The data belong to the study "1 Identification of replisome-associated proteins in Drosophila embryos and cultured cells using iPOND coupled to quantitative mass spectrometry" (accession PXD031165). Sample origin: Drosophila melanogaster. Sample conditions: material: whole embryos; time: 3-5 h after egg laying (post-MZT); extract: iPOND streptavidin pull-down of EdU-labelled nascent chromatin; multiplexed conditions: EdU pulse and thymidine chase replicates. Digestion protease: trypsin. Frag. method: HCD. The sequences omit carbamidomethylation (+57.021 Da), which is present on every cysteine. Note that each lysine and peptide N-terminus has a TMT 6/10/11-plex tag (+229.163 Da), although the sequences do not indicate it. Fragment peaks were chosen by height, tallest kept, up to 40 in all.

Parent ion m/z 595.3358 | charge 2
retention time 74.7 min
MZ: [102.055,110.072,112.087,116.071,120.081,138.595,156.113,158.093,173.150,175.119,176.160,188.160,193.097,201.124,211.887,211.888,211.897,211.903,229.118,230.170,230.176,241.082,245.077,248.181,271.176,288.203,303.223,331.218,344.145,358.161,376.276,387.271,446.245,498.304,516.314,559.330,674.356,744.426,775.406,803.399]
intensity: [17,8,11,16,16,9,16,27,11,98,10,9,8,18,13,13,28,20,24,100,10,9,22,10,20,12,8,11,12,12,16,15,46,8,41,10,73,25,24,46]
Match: TDLDEVLR, 99%
Chemical formula: C48[13C]4H89N12[15N]O18 | Error: +1.5 ppm | Share of listed intensity explained: 75% | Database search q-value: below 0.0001 | Neutral mass: 1188.657 Da | Residues the ladder does not order: none
Peak assignments: 102.055 immonium E, 112.087 immonium R-NH3, 158.093 y1-NH3, 175.119 y1, 201.124 internal-DL-CO, 229.118 internal-DL, 230.170 whole tag, 245.077 internal-DE, 271.176 y2-NH3, 288.203 y2, 303.223 a1, 331.218 b1, 344.145 internal-DLD, 358.161 internal-LDE, 387.271 y3, 446.245 b2, 498.304 y4-H2O, 516.314 y4, 559.330 b3, 674.356 b4, 744.426 y6, 775.406 a5, 803.399 b5